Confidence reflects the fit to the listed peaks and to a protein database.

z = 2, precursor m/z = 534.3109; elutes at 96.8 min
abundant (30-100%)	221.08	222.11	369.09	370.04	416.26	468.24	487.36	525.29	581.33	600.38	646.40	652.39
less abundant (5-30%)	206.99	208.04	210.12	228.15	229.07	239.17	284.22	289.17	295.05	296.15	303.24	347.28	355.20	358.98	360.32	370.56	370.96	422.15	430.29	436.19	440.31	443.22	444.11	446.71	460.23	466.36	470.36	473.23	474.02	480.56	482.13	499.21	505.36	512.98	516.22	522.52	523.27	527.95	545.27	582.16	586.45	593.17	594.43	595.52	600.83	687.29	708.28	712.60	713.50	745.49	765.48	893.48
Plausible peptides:
1. (pyro)-QATALLALQR | near certain
Modified residues: cyclisation to pyroglutamate on the N-terminus; Elemental formula: C47H82N14O14; Precursor error: -5.8 ppm; Explained intensity: 47%; Cleavages seen: 8 of 9; Protein: J domain-containing protein (AB1Y20_014146, A0AB34ICV9); Residues the ladder does not order: Q1-A2
Matched peaks: 284.22 b3, 303.24 y2, 355.20 b4, 416.26 y3, 440.31 a5, 443.22 y8++, 468.24 b5, 487.36 y4, 525.29 parent-H2O++, 581.33 b6, 582.16 b6 13C, 600.38 y5, 652.39 b7, 713.50 y6, 765.48 b8, 893.48 b9

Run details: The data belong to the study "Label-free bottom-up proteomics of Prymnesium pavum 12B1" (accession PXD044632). Organism of origin: Prymnesium parvum. Sample details: strain: 12B1; material: lyophilized cell pellet; extract: tryptic peptides (urea/SDS lysate). The enzyme used for digestion was trypsin. Instrument and fragmentation method: Orbitrap Fusion, CID. Fragments were measured at unit resolution, so match them within 0.5 m/z.